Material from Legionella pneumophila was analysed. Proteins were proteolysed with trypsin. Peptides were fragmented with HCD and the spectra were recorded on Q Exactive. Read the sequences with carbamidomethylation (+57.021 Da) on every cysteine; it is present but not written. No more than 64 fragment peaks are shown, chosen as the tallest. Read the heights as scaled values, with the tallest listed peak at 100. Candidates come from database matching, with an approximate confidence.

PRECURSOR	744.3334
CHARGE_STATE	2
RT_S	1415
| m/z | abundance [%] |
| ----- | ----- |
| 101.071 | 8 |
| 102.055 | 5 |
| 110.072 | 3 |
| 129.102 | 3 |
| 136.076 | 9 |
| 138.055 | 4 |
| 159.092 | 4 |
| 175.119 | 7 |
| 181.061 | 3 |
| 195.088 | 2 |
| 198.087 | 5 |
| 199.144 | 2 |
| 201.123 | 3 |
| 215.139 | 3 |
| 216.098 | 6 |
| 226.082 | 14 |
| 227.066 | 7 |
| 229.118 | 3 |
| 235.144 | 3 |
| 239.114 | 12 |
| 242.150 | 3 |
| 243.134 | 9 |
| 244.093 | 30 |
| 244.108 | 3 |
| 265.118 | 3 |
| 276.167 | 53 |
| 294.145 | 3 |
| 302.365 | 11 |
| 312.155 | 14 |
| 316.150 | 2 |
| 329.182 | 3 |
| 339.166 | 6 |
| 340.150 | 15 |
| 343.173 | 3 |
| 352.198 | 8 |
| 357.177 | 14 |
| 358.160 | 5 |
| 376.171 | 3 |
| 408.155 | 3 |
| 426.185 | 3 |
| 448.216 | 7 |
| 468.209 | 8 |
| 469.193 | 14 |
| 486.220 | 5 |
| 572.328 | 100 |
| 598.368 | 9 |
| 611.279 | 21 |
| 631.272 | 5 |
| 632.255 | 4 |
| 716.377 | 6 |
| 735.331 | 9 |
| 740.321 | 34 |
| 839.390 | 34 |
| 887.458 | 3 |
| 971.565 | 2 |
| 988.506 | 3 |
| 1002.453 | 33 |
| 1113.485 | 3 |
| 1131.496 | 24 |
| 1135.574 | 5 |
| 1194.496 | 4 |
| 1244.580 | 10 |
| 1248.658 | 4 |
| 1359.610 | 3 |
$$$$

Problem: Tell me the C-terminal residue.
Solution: Arginine, written R.

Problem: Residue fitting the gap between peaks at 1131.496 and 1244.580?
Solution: The gap is 113.084, which matches leucine or isoleucine (L/I), residue mass 113.084.

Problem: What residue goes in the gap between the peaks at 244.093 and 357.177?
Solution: A gap of 113.084 fits leucine or isoleucine (L/I), residue mass 113.084.

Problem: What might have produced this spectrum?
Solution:
  QDIQ[Deamidated]YVEYGDTR [good]

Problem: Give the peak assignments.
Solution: 101.071 = a1; 102.055 = immonium E; 136.076 = immonium Y; 175.119 = y1; 201.123 = int. DI-CO; 215.139 = int. IQ[Deamidated]-CO; 216.098 = a2; 226.082 = b2-H2O; 227.066 = b2-NH3; 229.118 = int. DI; 243.134 = int. IQ[Deamidated]; 244.093 = b2; 276.167 = y2; 329.182 = a3; 339.166 = b3-H2O; 340.150 = b3-NH3; 357.177 = b3; 358.160 = int. DIQ[Deamidated]; 448.216 = y4; 468.209 = b4-H2O; 469.193 = b4-NH3; 486.220 = b4; 611.279 = y5; 631.272 = b5-H2O; 632.255 = b5-NH3; 735.331 = p-H2O++; 740.321 = y6; 839.390 = y7; 1002.453 = y8; 1113.485 = y9-H2O; 1131.496 = y9; 1194.496 = b10-H2O; 1244.580 = y10; 1359.610 = y11

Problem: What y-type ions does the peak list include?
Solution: y1, y2, y4, y5, y6, y7, y8, y9, y10 and y11.